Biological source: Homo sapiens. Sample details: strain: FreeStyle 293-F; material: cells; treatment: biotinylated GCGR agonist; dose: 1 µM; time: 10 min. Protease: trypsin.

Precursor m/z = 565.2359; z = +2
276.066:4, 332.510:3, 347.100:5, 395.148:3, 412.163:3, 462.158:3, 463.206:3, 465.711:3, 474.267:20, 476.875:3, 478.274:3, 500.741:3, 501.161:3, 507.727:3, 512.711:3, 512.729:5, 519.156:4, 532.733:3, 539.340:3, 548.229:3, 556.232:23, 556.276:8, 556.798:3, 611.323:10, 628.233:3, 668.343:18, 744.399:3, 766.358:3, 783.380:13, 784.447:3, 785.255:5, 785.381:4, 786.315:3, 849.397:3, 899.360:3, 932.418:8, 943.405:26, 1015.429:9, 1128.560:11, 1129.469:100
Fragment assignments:
474.267  y4
611.323  y5
668.343  y6
783.380  y7
943.405  y8
507.727  y9(2+)
347.100  b3
519.156  b5
785.255  b7
766.358  y7-17
463.206  y8-18(2+)
556.232  precursor-18(2+)
1129.469  precursor
Sequence: DAC(cam)DGHEIGR
Conf.: firm, 99%
PTMs: carbamidomethylation on C3 | Monoisotopic mass: 1128.4618 Da | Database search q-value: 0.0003 | Source protein: Nuclear pore complex protein Nup205 (NUP205, Q92621) | Protein positions: 1484-1493